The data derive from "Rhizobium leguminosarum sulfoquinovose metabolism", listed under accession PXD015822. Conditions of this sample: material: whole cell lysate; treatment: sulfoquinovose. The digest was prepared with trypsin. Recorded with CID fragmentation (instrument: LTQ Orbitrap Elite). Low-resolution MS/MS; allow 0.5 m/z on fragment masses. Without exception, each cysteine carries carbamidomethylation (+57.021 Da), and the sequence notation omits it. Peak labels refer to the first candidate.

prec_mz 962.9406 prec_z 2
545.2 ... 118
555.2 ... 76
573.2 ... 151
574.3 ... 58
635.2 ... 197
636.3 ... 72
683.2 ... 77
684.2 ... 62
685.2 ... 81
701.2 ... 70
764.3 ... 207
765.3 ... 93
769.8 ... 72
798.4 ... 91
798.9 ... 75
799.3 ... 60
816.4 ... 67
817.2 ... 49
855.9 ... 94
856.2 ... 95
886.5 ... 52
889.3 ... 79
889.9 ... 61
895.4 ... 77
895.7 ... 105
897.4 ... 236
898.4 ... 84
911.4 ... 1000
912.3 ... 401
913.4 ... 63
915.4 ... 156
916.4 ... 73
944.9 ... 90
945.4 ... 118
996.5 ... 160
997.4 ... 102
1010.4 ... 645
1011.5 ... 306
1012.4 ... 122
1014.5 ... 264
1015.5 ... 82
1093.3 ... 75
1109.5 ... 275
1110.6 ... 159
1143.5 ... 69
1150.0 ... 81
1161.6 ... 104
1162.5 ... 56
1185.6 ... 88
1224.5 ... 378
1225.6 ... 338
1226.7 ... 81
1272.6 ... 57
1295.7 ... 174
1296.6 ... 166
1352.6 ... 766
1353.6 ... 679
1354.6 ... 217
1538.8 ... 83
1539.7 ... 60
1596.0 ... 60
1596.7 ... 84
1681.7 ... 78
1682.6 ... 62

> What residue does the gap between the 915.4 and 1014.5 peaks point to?
Gap of 99.1 observed, consistent with residue mass 99.1 for valine (V).

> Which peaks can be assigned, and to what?
635.2 y6 | 764.3 y7 | 911.4 y8 | 1010.4 y9 | 1109.5 y10 | 1224.5 y11 | 1295.7 y12 | 1352.6 y13 | 1538.8 y14 | 769.8 y14++ | 855.9 y16++ | 573.2 b5 | 701.2 b7 | 816.4 b8 | 915.4 b9 | 1014.5 b10 | 1161.6 b11 | 1681.7 b16 | 683.2 b7-H2O | 897.4 b9-H2O | 996.5 b10-H2O | 1143.5 b11-H2O | 1272.6 b12-H2O | 545.2 a5 | 798.4 b8-H2O or y15++ | 574.3 b5 13C | 636.3 y6 13C | 765.3 y7 13C | 898.4 b9-H2O 13C | 912.3 y8 13C | 916.4 b9 13C | 997.4 b10-H2O 13C | 1011.5 y9 13C | 1015.5 b10 13C | 1110.6 y10 13C | 1162.5 b11 13C | 1225.6 y11 13C | 1296.6 y12 13C | 1353.6 y13 13C | 1539.7 y14 13C | 1682.6 b16 13C

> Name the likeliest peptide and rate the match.
1. LTDGWGADVVFECSGSPK (confident)

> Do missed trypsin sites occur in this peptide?
Missed sites: 0.